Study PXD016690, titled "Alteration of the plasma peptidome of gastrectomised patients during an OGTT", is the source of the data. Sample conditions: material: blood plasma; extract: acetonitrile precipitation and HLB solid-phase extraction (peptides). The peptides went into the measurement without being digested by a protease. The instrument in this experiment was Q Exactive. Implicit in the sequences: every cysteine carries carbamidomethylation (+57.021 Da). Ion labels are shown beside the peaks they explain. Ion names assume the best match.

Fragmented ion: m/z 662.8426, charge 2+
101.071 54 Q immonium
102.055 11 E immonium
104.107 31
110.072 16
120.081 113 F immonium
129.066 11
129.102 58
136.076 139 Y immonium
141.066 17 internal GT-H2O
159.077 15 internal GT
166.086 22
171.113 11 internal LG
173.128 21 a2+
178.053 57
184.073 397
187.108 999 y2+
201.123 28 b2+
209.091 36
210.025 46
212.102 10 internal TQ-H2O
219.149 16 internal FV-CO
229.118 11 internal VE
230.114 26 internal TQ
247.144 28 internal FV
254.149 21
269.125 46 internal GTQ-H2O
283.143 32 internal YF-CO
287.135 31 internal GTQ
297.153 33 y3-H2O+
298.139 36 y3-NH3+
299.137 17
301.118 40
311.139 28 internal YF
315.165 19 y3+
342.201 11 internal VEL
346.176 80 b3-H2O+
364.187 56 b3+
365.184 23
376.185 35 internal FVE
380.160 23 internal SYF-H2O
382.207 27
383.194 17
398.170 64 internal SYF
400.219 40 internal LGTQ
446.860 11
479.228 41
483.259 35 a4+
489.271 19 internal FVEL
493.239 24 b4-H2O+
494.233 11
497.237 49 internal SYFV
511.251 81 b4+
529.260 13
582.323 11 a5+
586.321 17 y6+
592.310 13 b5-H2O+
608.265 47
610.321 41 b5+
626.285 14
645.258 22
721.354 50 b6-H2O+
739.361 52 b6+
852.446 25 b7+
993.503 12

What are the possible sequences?
LSYFVELGTQPA
Confidence: 99%

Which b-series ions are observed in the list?
b2, b3, b4, b5, b6 and b7.

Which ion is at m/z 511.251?
m/z 511.251, ion b4+, the first 4 residues (LSYF), charge 1+.